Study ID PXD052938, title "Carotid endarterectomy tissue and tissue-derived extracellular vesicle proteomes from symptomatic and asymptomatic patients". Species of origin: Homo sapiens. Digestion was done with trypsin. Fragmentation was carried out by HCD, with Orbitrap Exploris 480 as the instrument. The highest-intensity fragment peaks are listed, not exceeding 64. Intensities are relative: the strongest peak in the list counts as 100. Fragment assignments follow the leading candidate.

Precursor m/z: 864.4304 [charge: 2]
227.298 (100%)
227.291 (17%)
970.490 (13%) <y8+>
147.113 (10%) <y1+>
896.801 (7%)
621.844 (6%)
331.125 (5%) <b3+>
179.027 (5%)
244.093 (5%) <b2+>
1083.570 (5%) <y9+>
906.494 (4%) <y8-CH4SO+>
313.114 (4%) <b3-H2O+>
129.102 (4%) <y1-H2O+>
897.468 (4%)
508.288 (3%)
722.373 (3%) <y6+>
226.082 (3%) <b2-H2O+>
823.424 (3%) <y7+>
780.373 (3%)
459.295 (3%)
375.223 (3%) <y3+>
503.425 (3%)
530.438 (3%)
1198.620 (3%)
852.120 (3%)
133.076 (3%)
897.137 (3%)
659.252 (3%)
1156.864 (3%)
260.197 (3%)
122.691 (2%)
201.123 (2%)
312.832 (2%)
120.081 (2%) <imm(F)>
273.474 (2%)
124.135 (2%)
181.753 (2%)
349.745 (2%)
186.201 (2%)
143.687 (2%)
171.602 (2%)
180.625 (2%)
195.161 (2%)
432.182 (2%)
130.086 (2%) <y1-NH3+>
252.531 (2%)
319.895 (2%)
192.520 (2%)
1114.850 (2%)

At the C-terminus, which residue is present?
Lysine, symbol K.

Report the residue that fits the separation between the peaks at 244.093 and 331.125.
Observed 87.032, residue mass 87.032, matched to serine (S).

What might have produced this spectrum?
ENSLSNLFTM[Oxidation]TVEVK - confident, 99%

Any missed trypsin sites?
No.

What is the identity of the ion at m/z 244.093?
Ion b2+ is the peak at m/z 244.093: the first 2 residues (EN), charge 1+.

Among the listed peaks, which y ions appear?
y1, y3, y6, y7, y8 and y9.

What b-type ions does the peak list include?
b2 and b3.